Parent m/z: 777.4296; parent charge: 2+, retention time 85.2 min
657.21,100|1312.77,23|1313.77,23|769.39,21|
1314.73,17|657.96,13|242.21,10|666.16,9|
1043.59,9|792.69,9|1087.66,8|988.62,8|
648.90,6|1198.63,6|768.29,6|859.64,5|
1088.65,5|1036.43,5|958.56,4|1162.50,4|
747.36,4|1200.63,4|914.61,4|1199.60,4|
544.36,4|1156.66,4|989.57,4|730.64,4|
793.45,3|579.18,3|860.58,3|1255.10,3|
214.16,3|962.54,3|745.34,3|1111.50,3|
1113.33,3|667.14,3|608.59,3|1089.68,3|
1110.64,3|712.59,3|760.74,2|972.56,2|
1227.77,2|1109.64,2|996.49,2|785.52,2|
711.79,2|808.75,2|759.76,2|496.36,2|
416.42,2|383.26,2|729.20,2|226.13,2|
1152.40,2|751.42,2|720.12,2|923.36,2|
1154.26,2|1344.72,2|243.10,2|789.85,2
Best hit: LQPQVEESVLNLGK
Estimated probability: 99%
Modified residues: none
Chemical formula: C68H116N18O23
Share of listed intensity explained: 56%
Taxon: Homo sapiens
Termini: one end was not made by the enzyme
Order not fixed by the main ion series: L1-Q2, P3-Q4, S8-V9, L10-K14
Fragment matches:
657.21,100 y12^2|1312.77,23 y12|1313.77,23 y12 iso1|769.39,21 p-17^2|
1314.73,17 ?|657.96,13 ?|242.21,10 b2|666.16,9 ?|
1043.59,9 ?|792.69,9 ?|1087.66,8 y10|988.62,8 y9|
648.90,6 ?|1198.63,6 y11-17|768.29,6 ?|859.64,5 y8|
1088.65,5 y10 iso1|1036.43,5 ?|958.56,4 ?|1162.50,4 ?|
747.36,4 ?|1200.63,4 ?|914.61,4 ?|1199.60,4 y11-17 iso1|
544.36,4 y5|1156.66,4 ?|989.57,4 y9 iso1|730.64,4 y7|
793.45,3 ?|579.18,3 ?|860.58,3 y8 iso1|1255.10,3 ?|
214.16,3 a2|962.54,3 ?|745.34,3 ?|1111.50,3 ?|
1113.33,3 ?|667.14,3 ?|608.59,3 ?|1089.68,3 ?|
1110.64,3 ?|712.59,3 ?|760.74,2 ?|972.56,2 ?|
1227.77,2 ?|1109.64,2 ?|996.49,2 ?|785.52,2 ?|
711.79,2 ?|808.75,2 ?|759.76,2 ?|496.36,2 ?|
416.42,2 ?|383.26,2 ?|729.20,2 ?|226.13,2 ?|
1152.40,2 ?|751.42,2 ?|720.12,2 ?|923.36,2 ?|
1154.26,2 ?|1344.72,2 ?|243.10,2 ?|789.85,2 ?

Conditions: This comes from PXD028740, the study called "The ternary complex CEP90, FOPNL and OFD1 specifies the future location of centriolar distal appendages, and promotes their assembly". Source species: Homo sapiens. The sample: strain: HEK293 Flp-In T-REx; material: centrosome-nucleus complexes; extract: streptavidin pull-down (BioID). Protein cleavage by trypsin. Tandem mass spectra were obtained on Orbitrap Fusion by means of CID fragmentation. The fragment scans are low resolution (about ±0.5 m/z).